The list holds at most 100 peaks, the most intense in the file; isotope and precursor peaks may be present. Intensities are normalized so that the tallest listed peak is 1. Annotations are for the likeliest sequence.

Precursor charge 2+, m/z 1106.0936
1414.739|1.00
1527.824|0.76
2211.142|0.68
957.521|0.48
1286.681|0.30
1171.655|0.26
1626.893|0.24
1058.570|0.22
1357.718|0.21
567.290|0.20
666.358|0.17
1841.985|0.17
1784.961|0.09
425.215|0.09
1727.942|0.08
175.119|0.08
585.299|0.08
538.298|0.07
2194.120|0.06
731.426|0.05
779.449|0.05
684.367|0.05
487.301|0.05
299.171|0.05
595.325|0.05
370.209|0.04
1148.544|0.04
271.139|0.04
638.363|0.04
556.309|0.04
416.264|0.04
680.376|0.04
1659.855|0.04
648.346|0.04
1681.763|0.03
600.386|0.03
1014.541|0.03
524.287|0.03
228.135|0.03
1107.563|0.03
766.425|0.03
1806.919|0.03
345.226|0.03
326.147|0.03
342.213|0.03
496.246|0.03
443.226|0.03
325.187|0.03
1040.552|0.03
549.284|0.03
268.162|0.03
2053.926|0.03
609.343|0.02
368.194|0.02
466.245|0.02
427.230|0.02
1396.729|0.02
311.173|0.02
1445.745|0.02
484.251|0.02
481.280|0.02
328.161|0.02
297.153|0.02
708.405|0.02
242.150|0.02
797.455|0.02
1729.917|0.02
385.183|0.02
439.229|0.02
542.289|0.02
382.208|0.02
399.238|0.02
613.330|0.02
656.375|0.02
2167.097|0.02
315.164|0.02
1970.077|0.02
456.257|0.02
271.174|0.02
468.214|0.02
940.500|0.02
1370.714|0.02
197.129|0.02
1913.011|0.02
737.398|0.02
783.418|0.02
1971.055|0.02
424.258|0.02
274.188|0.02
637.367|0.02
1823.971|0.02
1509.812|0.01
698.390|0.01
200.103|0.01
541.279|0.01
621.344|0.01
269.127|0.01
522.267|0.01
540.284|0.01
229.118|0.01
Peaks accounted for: 175.119 y1, 274.188 y2, 345.226 y3, 416.264 y4, 487.301 y5, 600.386 y6, 731.426 y7, 957.521 y9, 1058.570 y10, 1171.655 y11, 1286.681 y12, 1357.718 y13, 1414.739 y14, 1527.824 y15, 1626.893 y16, 1727.942 y17, 1784.961 y18, 1841.985 y19, 1913.011 y20, 242.150 b3, 299.171 b4, 370.209 b5, 427.230 b6, 484.251 b7, 585.299 b8, 684.367 b9, 797.455 b10, 399.238 y4-NH3, 940.500 y9-NH3, 1396.729 y14-H2O, 1509.812 y15-H2O, 1823.971 y19-H2O, 466.245 b7-H2O, 567.290 b8-H2O, 666.358 b9-H2O, 779.449 b10-H2O, 342.213 a5, 456.257 a7, 656.375 a9, 228.135 internal AVG, 229.118 internal DL, 315.164 internal GGTV
Rank 1: AAVGAGGTVLGADLTPEMLAAAVR
ID confidence: 0.99
Modifications: none
Molecular formula: C95H163N27O31S
Theoretical neutral mass: 2210.1729 Da
Intensity explained: 70%
Cleavages seen: 20 of 23
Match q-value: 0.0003
Species: Streptomyces rimosus
Order not shown by the fragments: A1-V3, P16-E17

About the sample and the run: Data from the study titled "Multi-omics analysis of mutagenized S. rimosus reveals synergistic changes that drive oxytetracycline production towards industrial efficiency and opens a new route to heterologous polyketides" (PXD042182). The sample was sourced from Streptomyces rimosus subsp. rimosus. Recorded for this sample: material: cells. Peptides were produced with trypsin as the protease. Instrument | Q Exactive HF. Fragment peaks have been charge-reduced to 1+ wherever their charge could be determined.